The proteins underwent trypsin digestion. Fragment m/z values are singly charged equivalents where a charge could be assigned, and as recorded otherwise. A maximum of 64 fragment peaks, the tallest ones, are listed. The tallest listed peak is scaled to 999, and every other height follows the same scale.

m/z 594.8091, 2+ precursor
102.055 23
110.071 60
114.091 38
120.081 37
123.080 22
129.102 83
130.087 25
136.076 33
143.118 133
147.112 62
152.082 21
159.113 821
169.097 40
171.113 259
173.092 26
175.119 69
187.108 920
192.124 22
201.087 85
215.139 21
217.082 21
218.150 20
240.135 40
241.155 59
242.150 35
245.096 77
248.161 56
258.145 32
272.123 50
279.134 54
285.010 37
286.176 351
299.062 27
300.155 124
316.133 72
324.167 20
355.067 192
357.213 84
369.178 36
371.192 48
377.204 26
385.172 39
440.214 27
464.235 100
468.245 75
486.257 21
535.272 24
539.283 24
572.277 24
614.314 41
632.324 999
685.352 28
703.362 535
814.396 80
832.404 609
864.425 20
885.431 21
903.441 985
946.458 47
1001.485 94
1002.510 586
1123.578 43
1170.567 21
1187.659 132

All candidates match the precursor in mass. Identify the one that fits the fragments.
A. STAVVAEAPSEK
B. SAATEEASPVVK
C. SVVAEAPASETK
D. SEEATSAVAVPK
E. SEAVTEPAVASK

The answer is C, SVVAEAPASETK. Count of matched b and y ions: 1 for A, 1 for B, 14 for C, 2 for D and 2 for E.

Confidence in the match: 99%
Annotated peaks: 147.112 (y1+), 248.161 (y2+), 377.204 (y3+), 464.235 (y4+), 535.272 (y5+), 632.324 (y6+), 703.362 (y7+), 832.404 (y8+), 903.441 (y9+), 1002.510 (y10+), 187.108 (b2+), 286.176 (b3+), 357.213 (b4+), 486.257 (b5+), 129.102 (y1-H2O+), 130.087 (y1-NH3+), 614.314 (y6-H2O+), 685.352 (y7-H2O+), 814.396 (y8-H2O+), 885.431 (y9-H2O+), 169.097 (b2-H2O+), 468.245 (b5-H2O+), 539.283 (b6-H2O+), 159.113 (a2+), 143.118 (int VA-CO), 171.113 (int VA), 173.092 (int AE-CO), 201.087 (int AE), 217.082 (int SE), 240.135 (int APA), 272.123 (int AEA), 300.155 (int VAE), 369.178 (int AEAP), 371.192 (int VAEA), 385.172 (int PASE), 102.055 (immonium E)